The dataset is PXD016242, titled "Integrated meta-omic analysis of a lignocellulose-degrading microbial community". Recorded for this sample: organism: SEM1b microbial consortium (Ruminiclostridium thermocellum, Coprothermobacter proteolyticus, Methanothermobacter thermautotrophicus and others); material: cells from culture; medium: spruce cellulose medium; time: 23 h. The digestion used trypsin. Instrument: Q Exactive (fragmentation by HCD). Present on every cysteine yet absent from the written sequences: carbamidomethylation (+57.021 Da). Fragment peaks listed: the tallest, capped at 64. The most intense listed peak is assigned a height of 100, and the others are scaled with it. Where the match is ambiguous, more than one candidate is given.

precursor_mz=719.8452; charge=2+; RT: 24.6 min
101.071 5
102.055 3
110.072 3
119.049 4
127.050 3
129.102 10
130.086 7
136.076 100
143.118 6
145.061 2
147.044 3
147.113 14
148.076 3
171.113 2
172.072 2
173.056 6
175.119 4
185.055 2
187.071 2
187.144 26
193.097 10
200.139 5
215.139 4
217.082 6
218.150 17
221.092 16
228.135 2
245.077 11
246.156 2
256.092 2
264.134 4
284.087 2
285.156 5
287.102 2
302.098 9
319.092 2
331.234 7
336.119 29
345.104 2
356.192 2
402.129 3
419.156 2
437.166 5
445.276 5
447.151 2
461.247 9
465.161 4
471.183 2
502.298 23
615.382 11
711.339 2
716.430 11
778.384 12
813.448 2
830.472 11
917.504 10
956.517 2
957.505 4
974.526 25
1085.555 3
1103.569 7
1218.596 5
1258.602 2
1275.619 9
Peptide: YGDEGSNTLGNIAK, almost certain, 99%
PTMs: none | Chemical formula: C60H95N17O24 | Calculated monoisotopic mass: 1437.6736 Da | Error: +1.6 ppm | Matched intensity: 87% | Backbone bonds with an ion: 13 of 13 | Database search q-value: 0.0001 | Protein: Phosphopentomutase (deoB, A3DD83) | Residues: 23-36 | Stretches of unproven order: none
Peak labels:
imm E: 102.06
int(GS-H2O): 127.05
y1-H2O: 129.10
y1-NH3: 130.09
imm Y: 136.08
int(LG-CO): 143.12
int(GS): 145.06
y1: 147.11
int(LG): 171.11
int(GN): 172.07
int(GD): 173.06
int(EG): 187.07
int(TL-CO): 187.14
a2: 193.10
y2-H2O: 200.14
int(TL): 215.14
int(DE-CO): 217.08
y2: 218.15
b2: 221.09
int(NI): 228.14
int(DE): 245.08
int(GDE-H2O): 284.09
int(LGN): 285.16
int(GDE): 302.10
y3: 331.23
b3: 336.12
int(GNIA): 356.19
a4: 437.17
y4: 445.28
b4-H2O: 447.15
b4: 465.16
y5: 502.30
y6: 615.38
y7: 716.43
y8-NH3: 813.45
y8: 830.47
y9: 917.50
y10-H2O: 956.52
y10-NH3: 957.51
y10: 974.53
y11-H2O: 1085.56
y11: 1103.57
y12: 1218.60
y13: 1275.62